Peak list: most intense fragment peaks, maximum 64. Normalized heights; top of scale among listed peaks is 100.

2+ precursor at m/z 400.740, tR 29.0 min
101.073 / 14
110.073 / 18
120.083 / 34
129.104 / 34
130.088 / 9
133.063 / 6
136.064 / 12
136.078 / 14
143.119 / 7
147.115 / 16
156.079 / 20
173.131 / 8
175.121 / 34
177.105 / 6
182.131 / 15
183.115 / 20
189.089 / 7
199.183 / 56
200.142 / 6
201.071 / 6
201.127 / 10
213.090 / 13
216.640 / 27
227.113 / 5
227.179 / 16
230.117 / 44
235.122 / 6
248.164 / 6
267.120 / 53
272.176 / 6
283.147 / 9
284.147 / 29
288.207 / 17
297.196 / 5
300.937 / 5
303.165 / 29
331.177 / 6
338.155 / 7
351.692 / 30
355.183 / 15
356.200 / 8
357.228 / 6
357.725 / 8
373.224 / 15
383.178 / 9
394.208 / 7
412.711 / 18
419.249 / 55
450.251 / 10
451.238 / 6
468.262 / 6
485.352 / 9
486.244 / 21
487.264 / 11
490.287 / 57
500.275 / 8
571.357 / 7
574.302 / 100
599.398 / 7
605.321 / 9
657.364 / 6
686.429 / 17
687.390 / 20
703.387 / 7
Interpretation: LLSNPTR
P(correct): 99%
Modifications: none | Intensity explained: 22% | Neutral mass: 799.465 Da
Fragment assignments:
101.073 / 14 = ?
110.073 / 18 = ?
120.083 / 34 = ?
129.104 / 34 = ?
130.088 / 9 = ?
133.063 / 6 = ?
136.064 / 12 = ?
136.078 / 14 = ?
143.119 / 7 = ?
147.115 / 16 = ?
156.079 / 20 = ?
173.131 / 8 = ?
175.121 / 34 = y1
177.105 / 6 = ?
182.131 / 15 = ?
183.115 / 20 = ?
189.089 / 7 = ?
199.183 / 56 = a2
200.142 / 6 = ?
201.071 / 6 = ?
201.127 / 10 = ?
213.090 / 13 = ?
216.640 / 27 = ?
227.113 / 5 = ?
227.179 / 16 = b2
230.117 / 44 = ?
235.122 / 6 = ?
248.164 / 6 = ?
267.120 / 53 = ?
272.176 / 6 = ?
283.147 / 9 = ?
284.147 / 29 = ?
288.207 / 17 = ?
297.196 / 5 = ?
300.937 / 5 = ?
303.165 / 29 = ?
331.177 / 6 = ?
338.155 / 7 = ?
351.692 / 30 = ?
355.183 / 15 = ?
356.200 / 8 = y3-NH3
357.228 / 6 = ?
357.725 / 8 = ?
373.224 / 15 = y3
383.178 / 9 = ?
394.208 / 7 = ?
412.711 / 18 = ?
419.249 / 55 = ?
450.251 / 10 = ?
451.238 / 6 = ?
468.262 / 6 = ?
485.352 / 9 = ?
486.244 / 21 = ?
487.264 / 11 = ?
490.287 / 57 = ?
500.275 / 8 = ?
571.357 / 7 = ?
574.302 / 100 = y5
599.398 / 7 = ?
605.321 / 9 = ?
657.364 / 6 = ?
686.429 / 17 = ?
687.390 / 20 = y6
703.387 / 7 = ?

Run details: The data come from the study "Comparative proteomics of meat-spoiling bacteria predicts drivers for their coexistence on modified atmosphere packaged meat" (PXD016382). Conditions of this sample: material: bacterial cells; medium: meat simulation medium; time: exponential growth phase. The protein sample was treated with trypsin for digestion. The instrument in this experiment was Q Exactive HF-X; ions were fragmented by HCD.